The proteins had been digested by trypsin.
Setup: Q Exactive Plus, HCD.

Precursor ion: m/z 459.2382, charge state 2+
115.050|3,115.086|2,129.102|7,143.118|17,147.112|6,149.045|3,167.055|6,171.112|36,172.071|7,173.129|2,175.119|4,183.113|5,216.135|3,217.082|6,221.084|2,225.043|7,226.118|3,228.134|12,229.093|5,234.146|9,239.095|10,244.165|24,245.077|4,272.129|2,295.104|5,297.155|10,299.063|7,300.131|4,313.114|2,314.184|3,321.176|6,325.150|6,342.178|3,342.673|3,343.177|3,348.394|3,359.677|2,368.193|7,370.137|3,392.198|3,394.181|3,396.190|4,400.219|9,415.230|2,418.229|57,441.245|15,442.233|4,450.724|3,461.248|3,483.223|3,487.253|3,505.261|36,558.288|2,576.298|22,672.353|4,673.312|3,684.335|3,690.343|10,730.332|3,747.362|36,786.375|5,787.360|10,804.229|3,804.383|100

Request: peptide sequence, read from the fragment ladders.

Precursor at m/z 459.2382 and 2+, hence neutral mass 916.462 Da.

y series, reading in from the C-terminus, initial value water plus a proton (19.018):
y1 147.112: +128.094 = K
y2 234.146: +87.034 = S
y3 321.176: +87.030 = S
y4 418.229: +97.053 = P
y5 505.261: +87.032 = S
y6 576.298: +71.037 = A
y7 690.343: +114.045 = N
y8 747.362: +57.019 = G
y9 804.383: +57.021 = G
Gap between the last y ion and the whole peptide (MH+): 113.09 = L/I

Stepping through the b ions from the N-terminus, beginning from a proton (1.007):
b2 171.112: +170.105 = a mass that would fit A + V, or G + L/I
b3 228.134: +57.022 = G
b4 342.178: +114.044 = N
b(n) 684.335: +342.157 = a gap that this step does not resolve
Subtracting water and the last b ion from MH+: 215.12 = a mass that would fit K + S

The matching peptide is LGGNASPSSK; 916.461 Da is its calculated mass. The mass differences alone cannot distinguish L from I.

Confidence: 99%
Ion assignments: internal-GG 115.050, y1-H2O 129.102, a2 143.118, y1 147.112, b2 171.112, internal-GN 172.071, y2-H2O 216.135, b3 228.134, internal-GGN 229.093, y2 234.146, internal-GGNA 300.131, a4 314.184, y3 321.176, b4-NH3 325.150, b4 342.178, y9-NH3 2+ 394.181, b5-NH3 396.190, y4-H2O 400.219, y4 418.229, precursor-NH3 2+ 450.724, b6-NH3 483.223, y5-H2O 487.253, y5 505.261, y6-H2O 558.288, y6 576.298, y7-NH3 673.312, b8 684.335, y7 690.343, y8-NH3 730.332, y8 747.362, y9-H2O 786.375, y9-NH3 787.360, y9 804.383